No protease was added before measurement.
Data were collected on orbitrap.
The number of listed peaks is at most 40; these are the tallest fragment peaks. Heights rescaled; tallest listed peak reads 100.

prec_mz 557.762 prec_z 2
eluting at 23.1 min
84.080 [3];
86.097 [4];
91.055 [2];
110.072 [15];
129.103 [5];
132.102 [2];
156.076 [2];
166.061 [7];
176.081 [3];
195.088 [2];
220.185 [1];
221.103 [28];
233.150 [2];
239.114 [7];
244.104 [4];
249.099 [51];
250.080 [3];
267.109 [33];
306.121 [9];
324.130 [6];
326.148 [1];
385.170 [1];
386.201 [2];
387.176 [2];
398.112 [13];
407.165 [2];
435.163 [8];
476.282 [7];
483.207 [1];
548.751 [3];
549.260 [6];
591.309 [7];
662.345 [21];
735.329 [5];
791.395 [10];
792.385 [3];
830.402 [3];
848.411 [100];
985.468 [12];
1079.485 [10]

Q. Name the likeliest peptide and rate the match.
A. EHGEADRSTL (confidence 0.99)

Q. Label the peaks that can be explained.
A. 86.097 immonium L/I, 110.072 immonium H, 132.102 y1, 195.088 int(HG), 233.150 y2, 239.114 a2, 249.099 b2-H2O, 267.109 b2, 306.121 b3-H2O, 324.130 b3, 435.163 b4-H2O, 476.282 y4, 483.207 b9-H2O^2+, 548.751 p-H2O^2+, 591.309 y5, 662.345 y6, 791.395 y7, 830.402 y8-H2O, 848.411 y8, 985.468 y9

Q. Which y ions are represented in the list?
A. y1, y2, y4, y5, y6, y7, y8 and y9.

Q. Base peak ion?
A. The identity of the m/z 848.411 peak is y8: the last 8 residues (GEADRSTL), charge 1+.

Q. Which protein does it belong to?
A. Probable splicing factor YJU2B (YJU2B, P13994), residues 150 to 159.

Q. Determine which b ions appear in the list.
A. b2 and b3.